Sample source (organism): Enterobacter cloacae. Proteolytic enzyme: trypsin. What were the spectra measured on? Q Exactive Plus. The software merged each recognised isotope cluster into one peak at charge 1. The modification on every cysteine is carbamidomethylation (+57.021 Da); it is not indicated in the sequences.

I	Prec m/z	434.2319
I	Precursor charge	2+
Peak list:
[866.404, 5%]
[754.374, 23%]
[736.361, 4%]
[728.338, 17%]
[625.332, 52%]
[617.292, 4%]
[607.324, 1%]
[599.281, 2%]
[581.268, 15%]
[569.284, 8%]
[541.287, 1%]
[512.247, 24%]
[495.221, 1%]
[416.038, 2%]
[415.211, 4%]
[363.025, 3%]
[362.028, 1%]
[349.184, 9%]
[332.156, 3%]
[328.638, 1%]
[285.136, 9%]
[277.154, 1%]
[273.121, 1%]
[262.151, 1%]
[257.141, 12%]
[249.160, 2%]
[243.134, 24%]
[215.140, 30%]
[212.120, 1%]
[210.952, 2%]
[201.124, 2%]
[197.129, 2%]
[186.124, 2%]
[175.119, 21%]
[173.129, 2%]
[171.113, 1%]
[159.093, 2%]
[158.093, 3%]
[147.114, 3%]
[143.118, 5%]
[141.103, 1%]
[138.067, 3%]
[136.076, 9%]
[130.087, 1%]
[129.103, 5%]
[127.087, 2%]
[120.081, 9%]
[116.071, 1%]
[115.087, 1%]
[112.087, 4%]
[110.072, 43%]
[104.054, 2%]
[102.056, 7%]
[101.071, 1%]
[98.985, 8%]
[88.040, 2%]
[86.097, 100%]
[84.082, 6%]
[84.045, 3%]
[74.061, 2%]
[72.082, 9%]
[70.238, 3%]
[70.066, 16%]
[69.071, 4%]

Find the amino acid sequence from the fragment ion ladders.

The precursor is at m/z 434.2319, its charge is 2+, and its neutral mass is 866.449 Da.

y series, C-terminal residue first, counted from water plus a proton (19.018):
y1 175.119: +156.101 = R
y2 262.151: +87.032 = S
y3 349.184: +87.033 = S
y4 512.247: +163.063 = Y
y5 625.332: +113.085 = L/I
y6 754.374: +129.042 = E
Step from the last y ion to MH+: 113.08 = L/I

The peptide in the match is IEIYSSR, at 866.450 Da by calculation. Caveat: nothing in these steps tells L from I.

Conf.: firm, 99%
Marked peaks:
m/z 86.097: imm(L/I)
m/z 625.332: y5+
m/z 215.140: a2+
m/z 512.247: y4+
m/z 243.134: b2+
m/z 754.374: y6+
m/z 175.119: y1+
m/z 136.076: imm(Y)
m/z 349.184: y3+
m/z 102.056: imm(E)
m/z 112.087: imm(R-NH3)
m/z 736.361: y6-H2O+
m/z 158.093: y1-NH3+
m/z 332.156: y3-NH3+
m/z 84.045: imm(E-H2O)
m/z 249.160: int. IY-CO
m/z 607.324: y5-H2O+
m/z 277.154: int. IY
m/z 262.151: y2+
m/z 495.221: y4-NH3+